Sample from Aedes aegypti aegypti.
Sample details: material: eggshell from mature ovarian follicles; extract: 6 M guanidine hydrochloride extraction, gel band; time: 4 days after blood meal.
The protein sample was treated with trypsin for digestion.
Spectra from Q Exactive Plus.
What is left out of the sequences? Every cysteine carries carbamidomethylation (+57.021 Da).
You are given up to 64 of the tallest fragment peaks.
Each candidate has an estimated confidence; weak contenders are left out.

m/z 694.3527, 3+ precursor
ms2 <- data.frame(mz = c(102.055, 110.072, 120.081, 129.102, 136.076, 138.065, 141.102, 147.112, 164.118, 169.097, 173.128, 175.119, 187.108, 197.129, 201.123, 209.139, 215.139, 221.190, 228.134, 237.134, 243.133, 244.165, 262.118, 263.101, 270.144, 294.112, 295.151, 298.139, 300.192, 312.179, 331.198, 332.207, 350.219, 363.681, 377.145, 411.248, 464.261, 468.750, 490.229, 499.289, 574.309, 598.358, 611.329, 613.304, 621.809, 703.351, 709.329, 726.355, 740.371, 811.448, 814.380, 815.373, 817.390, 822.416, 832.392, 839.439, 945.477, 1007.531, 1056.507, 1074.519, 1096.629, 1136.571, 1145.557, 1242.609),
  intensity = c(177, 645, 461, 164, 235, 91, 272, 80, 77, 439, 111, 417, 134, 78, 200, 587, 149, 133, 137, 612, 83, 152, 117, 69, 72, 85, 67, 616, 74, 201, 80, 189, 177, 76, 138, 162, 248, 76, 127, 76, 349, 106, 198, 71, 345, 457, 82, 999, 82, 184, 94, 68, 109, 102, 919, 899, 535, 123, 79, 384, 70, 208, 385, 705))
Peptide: HVINFDLPAEIEEYVHR - near certain
Formula: C95H141N25O28; Calculated mass: 2080.0378 Da; Bond coverage: 15 of 16; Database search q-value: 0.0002; Residues whose order the peaks leave open: H1-V2
Interpreted peaks: [(102.055, "Imm-E"), (110.072, "Imm-H"), (120.081, "Imm-F"), (136.076, "Imm-Y"), (141.102, "int PA-28"), (169.097, "int PA"), (175.119, "y1"), (209.139, "a2"), (215.139, "int EI-28"), (228.134, "int IN"), (237.134, "b2"), (243.133, "int EI"), (262.118, "int NF"), (263.101, "int FD"), (295.151, "y2-17"), (298.139, "int PAE"), (312.179, "y2"), (332.207, "b3-18"), (350.219, "b3"), (363.681, "b6^2"), (377.145, "int NFD"), (411.248, "y3"), (464.261, "b4"), (468.750, "b8^2"), (490.229, "int INFD"), (574.309, "y4"), (611.329, "b5"), (621.809, "y10^2"), (703.351, "y5"), (709.329, "b6-17"), (726.355, "b6"), (811.448, "a7"), (814.380, "y6-18"), (815.373, "y6-17"), (822.416, "b7-17"), (832.392, "y6"), (839.439, "b7"), (945.477, "y7"), (1007.531, "b9"), (1056.507, "y8-18"), (1074.519, "y8"), (1136.571, "b10"), (1145.557, "y9"), (1242.609, "y10")]